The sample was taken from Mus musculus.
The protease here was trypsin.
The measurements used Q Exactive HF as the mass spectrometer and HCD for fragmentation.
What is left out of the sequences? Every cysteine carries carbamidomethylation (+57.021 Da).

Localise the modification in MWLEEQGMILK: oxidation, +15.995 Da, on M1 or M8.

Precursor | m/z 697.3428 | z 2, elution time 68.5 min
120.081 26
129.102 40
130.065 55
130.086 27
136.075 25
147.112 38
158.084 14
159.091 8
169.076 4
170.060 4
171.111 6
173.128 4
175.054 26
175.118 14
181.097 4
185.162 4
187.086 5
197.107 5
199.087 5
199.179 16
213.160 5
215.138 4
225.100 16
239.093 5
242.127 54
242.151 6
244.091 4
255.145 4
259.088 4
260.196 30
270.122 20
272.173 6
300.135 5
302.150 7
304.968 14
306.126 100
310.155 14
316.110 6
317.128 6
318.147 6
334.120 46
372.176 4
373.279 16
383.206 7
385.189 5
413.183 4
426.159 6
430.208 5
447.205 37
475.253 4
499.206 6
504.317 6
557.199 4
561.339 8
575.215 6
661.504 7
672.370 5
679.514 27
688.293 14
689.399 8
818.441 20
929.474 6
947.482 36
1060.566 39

The signal assigned to b2 at 334.120, b3 at 447.205 and y9 at 1060.566 is compatible with M1 and not with M8. The modification lies on M1, hence M(ox)WLEEQGMILK.

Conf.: 99%
Peak labels:
| m/z | ion |
|---|---|
| 129.10 | y1-H2O |
| 130.09 | y1-NH3 |
| 147.11 | y1 |
| 159.09 | Imm-W |
| 260.20 | y2 |
| 270.12 | b2-CH4SO |
| 302.15 | internal GMI |
| 306.13 | a2 |
| 316.11 | b2-H2O |
| 317.13 | internal QGM |
| 334.12 | b2 |
| 372.18 | internal LEE |
| 373.28 | y3 |
| 383.21 | b3-CH4SO |
| 430.21 | internal QGMI |
| 447.21 | b3 |
| 504.32 | y4 |
| 561.34 | y5 |
| 672.37 | y6-NH3 |
| 689.40 | y6 |
| 818.44 | y7 |
| 929.47 | y8-H2O |
| 947.48 | y8 |
| 1060.57 | y9 |